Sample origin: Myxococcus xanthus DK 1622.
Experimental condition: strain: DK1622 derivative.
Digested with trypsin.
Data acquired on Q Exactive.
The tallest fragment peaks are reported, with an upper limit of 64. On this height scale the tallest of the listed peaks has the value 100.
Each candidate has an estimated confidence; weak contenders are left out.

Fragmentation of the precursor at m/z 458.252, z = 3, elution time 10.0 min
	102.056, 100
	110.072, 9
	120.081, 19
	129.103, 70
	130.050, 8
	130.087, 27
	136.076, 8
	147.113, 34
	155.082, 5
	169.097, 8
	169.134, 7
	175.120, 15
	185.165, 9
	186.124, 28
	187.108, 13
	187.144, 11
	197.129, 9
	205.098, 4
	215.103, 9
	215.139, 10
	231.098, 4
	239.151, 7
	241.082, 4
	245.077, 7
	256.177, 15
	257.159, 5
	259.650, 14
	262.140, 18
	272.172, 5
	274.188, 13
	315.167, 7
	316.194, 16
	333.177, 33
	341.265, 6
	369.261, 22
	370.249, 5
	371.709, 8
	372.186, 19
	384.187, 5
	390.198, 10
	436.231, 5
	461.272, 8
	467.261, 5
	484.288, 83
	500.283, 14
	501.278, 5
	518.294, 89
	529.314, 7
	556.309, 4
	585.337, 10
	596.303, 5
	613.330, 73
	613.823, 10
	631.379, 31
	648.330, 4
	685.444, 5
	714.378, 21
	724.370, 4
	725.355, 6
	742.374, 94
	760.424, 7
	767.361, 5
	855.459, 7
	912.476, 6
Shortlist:
* RVIDEEIGKADK (near certain, 99%)
Modifications: none
Matched intensity: 80%
Cleavages seen: 10 of 11
Taxon: Myxococcus xanthus
Observed mass: 1371.734 Da
Fragment ions: imm(E) 102.056, b6 742.374, y5 518.294, b4 484.288, b5 613.330, y1-H2O 129.103, y1 147.113, y3 333.177, y6 631.379, int GK 186.124, y1-NH3 130.087, b3 369.261, a6 714.378, int GKAD 372.186, y2 262.140, y6^2 316.194, b2 256.177, y5^2 259.650, y5-H2O 500.283, a5 585.337, b11^2 613.823, y7-H2O^2 371.709, y4 461.272, b2-NH3 239.151, y3-H2O 315.167, int DE 245.077, b7 855.459, y7 760.424, a3 341.265, b8 912.476, int GKA 257.159, b4-NH3 467.261, b5-NH3 596.303, y8-H2O^2 436.231, b6-H2O 724.370, b10^2 556.309